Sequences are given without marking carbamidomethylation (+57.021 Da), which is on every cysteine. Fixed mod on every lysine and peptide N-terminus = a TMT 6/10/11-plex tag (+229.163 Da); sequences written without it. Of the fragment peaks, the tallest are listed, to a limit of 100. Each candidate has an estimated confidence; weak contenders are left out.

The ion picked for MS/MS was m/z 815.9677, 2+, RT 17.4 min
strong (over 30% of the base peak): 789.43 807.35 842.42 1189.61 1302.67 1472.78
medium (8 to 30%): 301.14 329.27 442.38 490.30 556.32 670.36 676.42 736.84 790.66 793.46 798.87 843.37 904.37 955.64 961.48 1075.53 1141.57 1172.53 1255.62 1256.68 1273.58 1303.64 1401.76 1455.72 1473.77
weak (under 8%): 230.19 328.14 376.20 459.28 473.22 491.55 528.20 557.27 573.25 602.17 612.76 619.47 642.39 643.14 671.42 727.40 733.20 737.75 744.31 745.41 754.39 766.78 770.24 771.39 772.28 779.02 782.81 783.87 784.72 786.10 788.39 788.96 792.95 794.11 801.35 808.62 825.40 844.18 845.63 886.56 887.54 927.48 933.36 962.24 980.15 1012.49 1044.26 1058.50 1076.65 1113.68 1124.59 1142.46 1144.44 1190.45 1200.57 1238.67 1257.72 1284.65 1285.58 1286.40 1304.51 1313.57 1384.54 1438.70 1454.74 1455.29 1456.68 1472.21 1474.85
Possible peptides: {"VLNNGDLGENK": 0.99}
Mods: only the fixed ones
Molecular formula: C64[13C]8H121N17[15N]2O23
Calculated monoisotopic mass: 1629.9092 Da
Mass error: +7.1 ppm
Explained intensity: 71%
Bonds covered: 10 of 10
Precursor neutral mass: 1629.921 Da
Ion assignments: 376.20 [y1]; 490.30 [y2]; 619.47 [y3]; 676.42 [y4]; 789.43 [y5]; 904.37 [y6]; 961.48 [y7]; 1075.53 [y8]; 1189.61 [y9]; 1302.67 [y10]; 329.27 [b1]; 442.38 [b2]; 556.32 [b3]; 670.36 [b4]; 727.40 [b5]; 842.42 [b6]; 955.64 [b7]; 1012.49 [b8]; 1141.57 [b9]; 1255.62 [b10]; 473.22 [y2-NH3]; 771.39 [y5-H2O]; 886.56 [y6-H2O]; 1058.50 [y8-NH3]; 1172.53 [y9-NH3]; 1284.65 [y10-H2O]; 1285.58 [y10-NH3]; 825.40 [b6-NH3]; 1124.59 [b9-NH3]; 1238.67 [b10-NH3]; 301.14 [a1]; 642.39 [a4]; 807.35 [precursor-H2O(2+)]; 557.27 [b3 M+1]; 671.42 [b4 M+1]; 772.28 [y5-H2O M+1]; 843.37 [b6 M+1]; 1076.65 [y8 M+1]; 1142.46 [b9 M+1]; 1190.45 [y9 M+1]; 1256.68 [b10 M+1]; 1286.40 [y10-NH3 M+1]; 1303.64 [y10 M+1]

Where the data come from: The sample under study is from Escherichia coli. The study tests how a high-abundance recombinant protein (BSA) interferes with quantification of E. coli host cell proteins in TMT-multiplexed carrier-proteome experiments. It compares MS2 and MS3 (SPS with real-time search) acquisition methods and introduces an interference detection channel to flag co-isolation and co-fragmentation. Digestion: trypsin. Precursors were fragmented using CID; instrument: Orbitrap Fusion. Fragment m/z values are accurate only to about 0.5.